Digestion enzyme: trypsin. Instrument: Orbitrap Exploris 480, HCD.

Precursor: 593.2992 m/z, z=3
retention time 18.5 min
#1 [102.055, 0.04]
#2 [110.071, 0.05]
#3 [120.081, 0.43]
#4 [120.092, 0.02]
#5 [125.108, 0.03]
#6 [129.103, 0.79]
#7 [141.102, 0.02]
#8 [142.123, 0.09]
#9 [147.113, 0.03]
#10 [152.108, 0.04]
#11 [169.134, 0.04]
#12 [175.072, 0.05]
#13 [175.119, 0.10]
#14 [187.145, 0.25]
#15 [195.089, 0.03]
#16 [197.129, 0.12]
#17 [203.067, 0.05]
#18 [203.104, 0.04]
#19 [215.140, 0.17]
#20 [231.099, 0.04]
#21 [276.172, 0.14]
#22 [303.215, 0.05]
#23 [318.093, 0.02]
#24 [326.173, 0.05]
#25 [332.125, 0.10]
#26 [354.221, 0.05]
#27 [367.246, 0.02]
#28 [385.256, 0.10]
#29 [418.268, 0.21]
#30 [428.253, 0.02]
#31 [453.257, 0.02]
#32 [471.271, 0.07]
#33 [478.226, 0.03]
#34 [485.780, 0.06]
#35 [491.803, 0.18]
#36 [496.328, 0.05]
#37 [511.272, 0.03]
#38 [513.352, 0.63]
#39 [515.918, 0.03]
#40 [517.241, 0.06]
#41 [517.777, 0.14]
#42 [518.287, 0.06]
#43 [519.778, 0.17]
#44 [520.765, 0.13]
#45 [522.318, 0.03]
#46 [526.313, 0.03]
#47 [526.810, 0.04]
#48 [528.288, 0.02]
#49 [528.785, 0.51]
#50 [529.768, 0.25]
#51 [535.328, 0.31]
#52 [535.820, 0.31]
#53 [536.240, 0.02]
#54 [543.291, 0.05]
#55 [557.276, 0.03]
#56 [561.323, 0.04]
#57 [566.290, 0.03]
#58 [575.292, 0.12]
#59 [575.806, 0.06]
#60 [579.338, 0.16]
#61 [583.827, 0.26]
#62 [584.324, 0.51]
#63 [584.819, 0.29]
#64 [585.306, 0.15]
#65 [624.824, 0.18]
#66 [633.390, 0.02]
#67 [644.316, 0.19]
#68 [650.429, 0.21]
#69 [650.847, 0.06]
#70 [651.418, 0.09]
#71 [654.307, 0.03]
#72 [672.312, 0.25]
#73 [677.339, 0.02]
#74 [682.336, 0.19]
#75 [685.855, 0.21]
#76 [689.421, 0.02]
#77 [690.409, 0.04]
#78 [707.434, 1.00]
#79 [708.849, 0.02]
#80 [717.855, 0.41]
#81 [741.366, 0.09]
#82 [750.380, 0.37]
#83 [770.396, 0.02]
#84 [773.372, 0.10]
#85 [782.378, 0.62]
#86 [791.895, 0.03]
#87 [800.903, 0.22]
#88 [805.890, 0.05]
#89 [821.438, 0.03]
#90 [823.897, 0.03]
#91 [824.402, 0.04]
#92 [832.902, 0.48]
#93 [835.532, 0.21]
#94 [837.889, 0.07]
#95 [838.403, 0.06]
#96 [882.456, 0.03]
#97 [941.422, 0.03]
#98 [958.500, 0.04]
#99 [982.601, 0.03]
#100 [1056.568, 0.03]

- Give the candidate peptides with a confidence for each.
  LTEADVDEAM[+15.9949]KEVRR, probability 99%

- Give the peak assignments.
  175.119: y1, 453.257: y7++, 517.777: y8++, 575.292: y9++, 624.824: y10++, 682.336: y11++, 717.855: y12++, 782.378: y13++, 832.902: y14++, 215.140: b2, 485.780: y8-CH4SO++, 543.291: y9-CH4SO++, 566.290: y9-H2O++, 685.855: y12-CH4SO++, 708.849: y12-H2O++, 750.380: y13-CH4SO++, 773.372: y13-H2O++, 800.903: y14-CH4SO++, 823.897: y14-H2O++, 197.129: b2-H2O, 326.173: b3-H2O, 187.145: a2, 102.055: imm E, 824.402: y14-H2O++ iso1